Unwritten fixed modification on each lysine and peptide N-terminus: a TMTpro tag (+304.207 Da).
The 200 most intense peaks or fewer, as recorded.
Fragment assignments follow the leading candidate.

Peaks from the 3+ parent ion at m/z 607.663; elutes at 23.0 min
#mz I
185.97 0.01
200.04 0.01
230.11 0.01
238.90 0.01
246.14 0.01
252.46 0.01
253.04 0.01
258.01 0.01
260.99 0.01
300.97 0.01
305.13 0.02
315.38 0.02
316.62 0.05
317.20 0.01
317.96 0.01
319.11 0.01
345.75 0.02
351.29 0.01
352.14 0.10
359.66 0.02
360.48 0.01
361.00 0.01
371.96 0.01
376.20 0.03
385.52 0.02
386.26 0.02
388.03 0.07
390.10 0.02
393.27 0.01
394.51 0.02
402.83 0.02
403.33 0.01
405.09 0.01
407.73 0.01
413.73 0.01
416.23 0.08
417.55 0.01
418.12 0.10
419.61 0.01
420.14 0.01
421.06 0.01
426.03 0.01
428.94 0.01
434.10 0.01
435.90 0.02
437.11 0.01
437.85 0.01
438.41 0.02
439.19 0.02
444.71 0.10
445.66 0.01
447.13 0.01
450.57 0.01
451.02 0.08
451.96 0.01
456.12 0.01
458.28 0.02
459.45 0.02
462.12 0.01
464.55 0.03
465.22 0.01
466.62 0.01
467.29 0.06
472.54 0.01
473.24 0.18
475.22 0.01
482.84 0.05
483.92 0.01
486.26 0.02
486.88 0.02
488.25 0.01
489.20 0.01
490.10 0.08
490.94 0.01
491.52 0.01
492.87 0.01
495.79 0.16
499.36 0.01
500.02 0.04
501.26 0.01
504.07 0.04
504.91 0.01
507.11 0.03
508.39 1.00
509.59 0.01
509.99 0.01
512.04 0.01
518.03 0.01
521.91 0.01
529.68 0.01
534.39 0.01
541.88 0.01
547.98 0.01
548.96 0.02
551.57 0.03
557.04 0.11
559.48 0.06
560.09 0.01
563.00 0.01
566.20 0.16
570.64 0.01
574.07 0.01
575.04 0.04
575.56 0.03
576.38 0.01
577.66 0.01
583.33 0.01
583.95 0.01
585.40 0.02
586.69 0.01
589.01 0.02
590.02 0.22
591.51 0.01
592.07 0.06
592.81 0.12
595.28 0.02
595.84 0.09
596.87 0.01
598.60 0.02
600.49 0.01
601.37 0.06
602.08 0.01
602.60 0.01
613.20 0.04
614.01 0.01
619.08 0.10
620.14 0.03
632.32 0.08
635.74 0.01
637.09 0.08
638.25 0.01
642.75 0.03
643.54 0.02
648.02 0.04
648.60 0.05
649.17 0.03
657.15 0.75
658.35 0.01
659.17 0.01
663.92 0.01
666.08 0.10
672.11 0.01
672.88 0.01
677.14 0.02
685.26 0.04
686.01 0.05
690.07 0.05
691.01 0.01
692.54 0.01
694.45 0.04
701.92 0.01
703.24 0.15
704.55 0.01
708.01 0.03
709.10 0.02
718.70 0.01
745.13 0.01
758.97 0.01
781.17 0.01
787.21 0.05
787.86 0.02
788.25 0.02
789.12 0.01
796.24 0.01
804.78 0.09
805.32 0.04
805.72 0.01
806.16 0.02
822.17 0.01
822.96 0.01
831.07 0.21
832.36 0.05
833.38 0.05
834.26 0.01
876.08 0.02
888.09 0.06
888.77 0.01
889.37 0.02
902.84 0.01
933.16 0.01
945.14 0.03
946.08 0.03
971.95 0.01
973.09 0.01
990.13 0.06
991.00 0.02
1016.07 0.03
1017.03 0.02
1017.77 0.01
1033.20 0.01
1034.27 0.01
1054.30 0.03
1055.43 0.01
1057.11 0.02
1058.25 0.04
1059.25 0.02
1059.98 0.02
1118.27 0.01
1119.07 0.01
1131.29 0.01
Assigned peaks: y1+ +K (451.02) | y3+ +EG (637.09) | y4+ +A (708.01) | y5+ +N(-nh3) (805.32) | y8+ +GGA (990.13) | y8++ (495.79) | y10++ +AQ (595.28) | b2+ +AQ (504.07) | b3+ +Q (632.32) | b4+ +A (703.24) | b4++ (352.14) | b5+ +Q (831.07) | b6+ +G (888.09) | b6++ (444.71) | b7+ +G (945.14) | b7++ (473.24) | b8++ +A (508.39) | b9++ +N(-nh3) (557.04) | b10++ +A (592.81) | b11++ +E (657.15) | y2-H2O+ (490.10) | y3-H2O+ (619.08) | y5-H2O+ (787.21) | y1+ 13C (451.96) | y2-H2O+ 13C (490.94) | b2+ 13C (504.91) | y3+ 13C (638.25) | y4+ 13C (709.10) | y8+ 13C (991.00)
Putative IDs:
1. AQQAQGGAN(-nh3)AEGK 85%
2. something else 15%
PTMs: ammonia loss on N9
Molecular formula: C64[13C]14H127N19[15N]4O26
Calculated mass: 1819.9674 Da
Share of listed intensity explained: 51%
Bonds covered: 11 of 12
Order not shown by the fragments: A1-Q2

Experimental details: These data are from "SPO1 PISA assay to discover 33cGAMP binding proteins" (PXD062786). Sample from Bacillus phage SPO1. Recorded for this sample: material: phage-infected cell lysate; extract: soluble protein after heat treatment (PISA); multiplexed conditions: buffer control, 3′3′-cGAMP 200 µM, 3′3′-cGG 200 µM; heat gradient 48–58 °C. Peptides were generated by digestion with trypsin. Acquisition: CID on Orbitrap Eclipse. Fragment tolerance: 0.5 m/z.